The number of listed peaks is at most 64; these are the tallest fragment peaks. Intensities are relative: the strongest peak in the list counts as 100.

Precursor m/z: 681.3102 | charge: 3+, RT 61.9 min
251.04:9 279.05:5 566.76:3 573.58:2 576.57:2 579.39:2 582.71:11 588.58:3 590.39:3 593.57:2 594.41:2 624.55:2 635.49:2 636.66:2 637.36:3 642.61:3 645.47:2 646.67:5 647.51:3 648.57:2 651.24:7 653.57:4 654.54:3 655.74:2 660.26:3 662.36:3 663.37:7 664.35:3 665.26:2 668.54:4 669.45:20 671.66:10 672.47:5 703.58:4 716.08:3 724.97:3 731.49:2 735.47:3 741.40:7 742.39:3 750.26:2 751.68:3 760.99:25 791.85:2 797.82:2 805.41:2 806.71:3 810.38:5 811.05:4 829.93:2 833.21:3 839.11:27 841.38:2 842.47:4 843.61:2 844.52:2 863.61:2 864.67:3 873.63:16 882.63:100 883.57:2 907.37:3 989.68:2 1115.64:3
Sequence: DYSGVDLIEHATFDNM(ox)AK
Probability: 0.99
Not ruled out: none
Chemical formula: C88H132N22O32S
Mass error: -0.5 ppm
Share of listed intensity explained: 58%
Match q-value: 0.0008
Neutral mass: 2040.909 Da
Peak labels:
a2+	251.04
b2+	279.05
y16-H2O+++	582.71
y10++	590.39
y5+	594.41
b6+	637.36
y12++	703.58
b13++	724.97
y6+	741.40
y6+ M+1	742.39
y13++	760.99
y15++	839.11
y7+	842.47
y7+ M+1	843.61
b8+	863.61
y16-H2O++	873.63
y16++	882.63

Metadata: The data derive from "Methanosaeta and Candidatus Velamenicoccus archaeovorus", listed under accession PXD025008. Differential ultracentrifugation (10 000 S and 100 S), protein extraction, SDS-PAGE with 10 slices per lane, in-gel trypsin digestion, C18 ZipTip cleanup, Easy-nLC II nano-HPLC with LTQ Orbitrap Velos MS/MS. Sample details: run type: fraction series; organism: Methanosaeta and Candidatus Velamenicoccus archaeovorus (enrichment culture); material: cells; medium: methanogenic medium with limonene as carbon source; fraction: gel slice 10. Digestion: trypsin. Instrument: LTQ Orbitrap Velos, CID. Fragments were measured at unit resolution, so match them within 0.5 m/z.